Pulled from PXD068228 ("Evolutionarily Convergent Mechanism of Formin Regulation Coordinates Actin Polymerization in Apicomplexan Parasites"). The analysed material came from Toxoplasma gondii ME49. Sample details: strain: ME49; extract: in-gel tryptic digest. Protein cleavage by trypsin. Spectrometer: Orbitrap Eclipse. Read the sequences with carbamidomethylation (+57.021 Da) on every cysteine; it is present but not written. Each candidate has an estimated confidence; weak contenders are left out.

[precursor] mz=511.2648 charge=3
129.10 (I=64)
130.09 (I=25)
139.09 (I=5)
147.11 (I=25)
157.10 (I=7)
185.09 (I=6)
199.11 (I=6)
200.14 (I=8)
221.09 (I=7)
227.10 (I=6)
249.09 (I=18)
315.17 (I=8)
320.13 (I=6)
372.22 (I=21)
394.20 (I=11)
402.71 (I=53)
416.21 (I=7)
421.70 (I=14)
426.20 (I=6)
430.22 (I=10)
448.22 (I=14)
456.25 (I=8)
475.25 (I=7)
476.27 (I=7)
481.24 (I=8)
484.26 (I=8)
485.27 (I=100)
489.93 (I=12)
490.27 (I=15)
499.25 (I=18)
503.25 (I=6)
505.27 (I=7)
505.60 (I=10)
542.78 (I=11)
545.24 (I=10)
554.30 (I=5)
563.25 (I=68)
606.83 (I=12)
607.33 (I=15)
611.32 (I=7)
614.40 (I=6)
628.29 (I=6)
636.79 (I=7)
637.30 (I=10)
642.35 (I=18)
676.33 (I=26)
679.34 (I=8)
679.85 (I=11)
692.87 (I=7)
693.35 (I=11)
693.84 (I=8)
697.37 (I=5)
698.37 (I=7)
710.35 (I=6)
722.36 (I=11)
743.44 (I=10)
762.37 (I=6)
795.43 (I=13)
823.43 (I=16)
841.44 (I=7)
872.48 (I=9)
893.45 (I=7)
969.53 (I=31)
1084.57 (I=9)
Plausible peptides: {"M(+15.99)TAKDPEERPTLK": "99%"}
PTMs: oxidation on M1
Formula: C64H110N18O23S
Calculated mass: 1530.7712 Da
Error: +0.9 ppm
Cleavages seen: 10 of 12
Source protein: Serine/threonine-protein kinase WNG1 (ROP35, A0A7J6K7Y0)
Residues: 573-585
Organism: Toxoplasma gondii
Order not fixed by the main ion series: R9-T11
Fragment assignments: 147.11 -> y1, 614.40 -> y5, 743.44 -> y6, 372.22 -> y6++, 872.48 -> y7, 969.53 -> y8, 485.27 -> y8++, 1084.57 -> y9, 542.78 -> y9++, 606.83 -> y10++, 642.35 -> y11++, 692.87 -> y12++, 249.09 -> b2, 320.13 -> b3, 448.22 -> b4, 563.25 -> b5, 636.79 -> b11++, 129.10 -> y1-H2O, 130.09 -> y1-NH3, 476.27 -> y8-H2O++, 185.09 -> b2-CH4SO, 430.22 -> b4-H2O, 499.25 -> b5-CH4SO, 545.24 -> b5-H2O, 628.29 -> b11-NH3++, 221.09 -> a2, 489.93 -> precursor-CH4SO+++, 505.27 -> precursor-H2O+++, 199.11 -> PT internal, 200.14 -> AK internal, 227.10 -> PE internal, 315.17 -> AKD internal, 416.21 -> TAKD internal, 710.35 -> PEERPT internal, 490.27 -> precursor-CH4SO+++ isotope, 505.60 -> precursor-H2O+++ isotope, 607.33 -> y10++ isotope, 637.30 -> b11++ isotope